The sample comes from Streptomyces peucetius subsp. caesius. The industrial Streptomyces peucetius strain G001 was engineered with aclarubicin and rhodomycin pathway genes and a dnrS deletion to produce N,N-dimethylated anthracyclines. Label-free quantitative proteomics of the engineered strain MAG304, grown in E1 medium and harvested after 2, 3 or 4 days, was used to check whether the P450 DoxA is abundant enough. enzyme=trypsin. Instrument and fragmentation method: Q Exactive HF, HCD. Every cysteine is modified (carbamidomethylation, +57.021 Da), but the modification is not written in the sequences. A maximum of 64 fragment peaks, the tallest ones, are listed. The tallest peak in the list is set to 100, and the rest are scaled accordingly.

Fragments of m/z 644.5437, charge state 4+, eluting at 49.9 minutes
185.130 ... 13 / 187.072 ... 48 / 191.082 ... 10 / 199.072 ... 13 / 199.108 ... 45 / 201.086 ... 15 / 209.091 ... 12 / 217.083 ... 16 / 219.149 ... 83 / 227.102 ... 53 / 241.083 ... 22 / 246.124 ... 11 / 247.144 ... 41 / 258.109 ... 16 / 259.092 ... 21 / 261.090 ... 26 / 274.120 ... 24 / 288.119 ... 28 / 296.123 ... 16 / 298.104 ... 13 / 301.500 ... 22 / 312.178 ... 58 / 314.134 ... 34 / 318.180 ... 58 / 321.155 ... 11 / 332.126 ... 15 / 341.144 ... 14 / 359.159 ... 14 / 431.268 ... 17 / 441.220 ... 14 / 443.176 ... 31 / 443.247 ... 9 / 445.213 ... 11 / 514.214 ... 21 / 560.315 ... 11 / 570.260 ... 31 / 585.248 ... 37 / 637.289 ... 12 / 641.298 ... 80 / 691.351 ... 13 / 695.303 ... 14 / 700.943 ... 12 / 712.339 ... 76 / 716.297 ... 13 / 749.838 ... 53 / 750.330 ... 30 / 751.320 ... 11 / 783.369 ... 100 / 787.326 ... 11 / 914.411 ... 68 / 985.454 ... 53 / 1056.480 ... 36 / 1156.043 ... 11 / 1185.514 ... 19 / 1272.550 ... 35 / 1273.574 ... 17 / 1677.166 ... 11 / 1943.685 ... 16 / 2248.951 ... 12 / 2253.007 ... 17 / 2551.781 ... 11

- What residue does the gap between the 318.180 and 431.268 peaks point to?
  The spacing of 113.088 matches leucine or isoleucine (L/I), whose residue mass is 113.084.

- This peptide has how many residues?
  Length: 24 residues.

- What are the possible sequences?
  FVALMEAGEEPESEAAMAAAEEHR
Match confidence: 0.99
Alternative assignments: none close

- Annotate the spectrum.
  783.37 -> y7; 219.15 -> a2; 641.30 -> y5; 712.34 -> y6; 914.41 -> y8; 312.18 -> y2; 318.18 -> b3; 227.10 -> int(EP); 749.84 -> y14^2; 985.45 -> y9; 187.07 -> int(GE); 199.11 -> int(EP-CO); 247.14 -> b2; 585.25 -> int(PESEAA); 1056.48 -> y10; 1272.55 -> y12; 314.13 -> int(PES); 443.18 -> int(EPES); 570.26 -> y4; 288.12 -> int(SEA); 261.09 -> int(ME); 274.12 -> int(AAM); 241.08 -> int(EE-H2O); 259.09 -> int(EE); 514.21 -> int(PESEA); 1185.51 -> y11; 431.27 -> b4; 217.08 -> int(ES); 296.12 -> int(PES-H2O); 258.11 -> int(EAG); 332.13 -> int(MEA); 201.09 -> int(EA); 441.22 -> y3; 695.30 -> y6-NH3; 691.35 -> b6; 185.13 -> int(AL); 199.07 -> int(ES-H2O); 209.09 -> int(EP-H2O); 321.16 -> y5^2; 445.21 -> int(ALME)